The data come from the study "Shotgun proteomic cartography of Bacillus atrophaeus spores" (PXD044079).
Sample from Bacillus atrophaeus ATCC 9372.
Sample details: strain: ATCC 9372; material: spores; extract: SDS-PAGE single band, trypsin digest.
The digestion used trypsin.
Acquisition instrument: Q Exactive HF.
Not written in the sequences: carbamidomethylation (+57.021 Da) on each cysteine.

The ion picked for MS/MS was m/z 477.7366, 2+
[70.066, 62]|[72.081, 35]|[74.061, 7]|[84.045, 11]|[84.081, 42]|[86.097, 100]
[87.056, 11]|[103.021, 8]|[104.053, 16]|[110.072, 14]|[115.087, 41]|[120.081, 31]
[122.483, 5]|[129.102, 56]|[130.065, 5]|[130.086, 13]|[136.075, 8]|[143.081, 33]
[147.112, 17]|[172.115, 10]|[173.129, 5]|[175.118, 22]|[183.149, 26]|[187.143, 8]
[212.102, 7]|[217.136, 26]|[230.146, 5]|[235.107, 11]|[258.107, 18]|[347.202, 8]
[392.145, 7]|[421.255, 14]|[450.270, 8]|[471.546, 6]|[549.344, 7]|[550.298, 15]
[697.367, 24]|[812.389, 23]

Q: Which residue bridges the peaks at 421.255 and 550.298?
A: A residue mass of 129.043, that of glutamate (E), matches the observed gap of 129.043.

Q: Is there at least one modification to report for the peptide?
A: No modifications to list.

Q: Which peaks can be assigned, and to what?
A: 175.12 (y1 +R) | 421.26 (y3 +VF) | 550.30 (y4 +E) | 697.37 (y5 +F) | 812.39 (y6 +D) | 143.08 (b2 +AA) | 258.11 (b3 +D) | 115.09 (a2) | 392.15 (internal DFE) | 72.08 (imm(V)) | 84.05 (imm(E-H2O)) | 120.08 (imm(F))

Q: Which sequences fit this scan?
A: {"AADFEVFR": 0.99}

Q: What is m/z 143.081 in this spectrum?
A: m/z 143.081, ion b2, the first 2 residues (AA), charge 1+.